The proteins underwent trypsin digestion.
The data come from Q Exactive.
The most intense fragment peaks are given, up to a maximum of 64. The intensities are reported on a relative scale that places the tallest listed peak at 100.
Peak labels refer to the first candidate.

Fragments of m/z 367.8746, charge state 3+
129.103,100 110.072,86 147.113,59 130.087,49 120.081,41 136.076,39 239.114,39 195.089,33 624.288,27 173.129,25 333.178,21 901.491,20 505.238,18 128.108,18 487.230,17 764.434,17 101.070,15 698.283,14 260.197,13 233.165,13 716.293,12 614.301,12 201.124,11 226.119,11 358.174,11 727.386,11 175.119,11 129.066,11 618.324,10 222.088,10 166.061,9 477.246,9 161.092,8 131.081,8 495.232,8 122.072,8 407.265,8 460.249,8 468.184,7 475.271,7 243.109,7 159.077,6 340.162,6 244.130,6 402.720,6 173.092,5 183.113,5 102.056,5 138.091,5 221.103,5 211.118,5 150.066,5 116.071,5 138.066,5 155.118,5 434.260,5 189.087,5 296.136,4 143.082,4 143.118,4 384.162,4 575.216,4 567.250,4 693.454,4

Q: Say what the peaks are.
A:
ion	m/z
y1 +K	147.113
y2 +I	260.197
y3 +F	407.265
y7	764.434
y8 +H	901.491
b2 +VT	201.124
b6	567.250
y1-H2O	129.103
y1-NH3	130.087
b2-H2O	183.113
a2	173.129
int(THG)	296.136
int(GGDK)	358.174
imm. H	110.072
imm. F	120.081

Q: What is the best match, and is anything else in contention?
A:
* VTHGGDKFIK (prob. 0.99)

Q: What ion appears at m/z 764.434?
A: The ion observed at m/z 764.434 is y7. It represents the last 7 residues (GGDKFIK), charge 1+.

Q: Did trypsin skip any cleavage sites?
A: 1 in total, after K7.

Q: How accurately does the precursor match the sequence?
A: theoretical_mz=367.8732; error=+3.7 ppm.